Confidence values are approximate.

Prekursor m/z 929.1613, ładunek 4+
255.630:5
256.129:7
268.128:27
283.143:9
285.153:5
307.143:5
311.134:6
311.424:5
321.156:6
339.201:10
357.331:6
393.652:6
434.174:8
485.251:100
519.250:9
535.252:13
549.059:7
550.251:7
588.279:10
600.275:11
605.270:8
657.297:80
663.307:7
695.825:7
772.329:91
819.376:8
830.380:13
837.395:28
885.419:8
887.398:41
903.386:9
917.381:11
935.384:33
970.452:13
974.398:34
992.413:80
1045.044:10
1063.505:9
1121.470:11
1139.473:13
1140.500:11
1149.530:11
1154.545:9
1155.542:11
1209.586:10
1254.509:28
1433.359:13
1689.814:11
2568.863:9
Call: GPQGHQGPAGPP[+15.9949]GP[+15.9949]PGPPGPP[+15.9949]GVSGGGYDFGYDGDFYR
Estimated probability: 10%
Other candidates: GPQGHQGPAGP[+15.9949]PGPP[+15.9949]GPPGPP[+15.9949]GVSGGGYDFGYDGDFYR [10%]; GPQGHQGPAGP[+15.9949]PGPPGPP[+15.9949]GPP[+15.9949]GVSGGGYDFGYDGDFYR [10%]
Precursor neutral mass: 3712.616 Da
Labelled peaks under the best match: 268.128 int. GPP[+15.9949] | 283.143 b3 | 321.156 y2-NH3 | 485.251 y3 | 535.252 int. PP[+15.9949]GP[+15.9949]PG | 600.275 y4 | 605.270 b6 | 657.297 y5 | 772.329 y6 | 830.380 b9 | 885.419 b20++ | 887.398 b10 | 917.381 y7-H2O | 935.384 y7 | 970.452 b22++ | 974.398 y8-H2O | 992.413 y8 | 1063.505 b24++ | 1121.470 y9-H2O | 1139.473 y9 | 1154.545 b13 | 1155.542 b13 M+1 | 1254.509 y10

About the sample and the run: Organism of origin: Homo sapiens. The sample: material: skin, hip; extract: insoluble ECM fraction (CNBr digest). The protein sample was treated with trypsin for digestion. Instrument: LTQ Orbitrap Velos (fragmentation by HCD).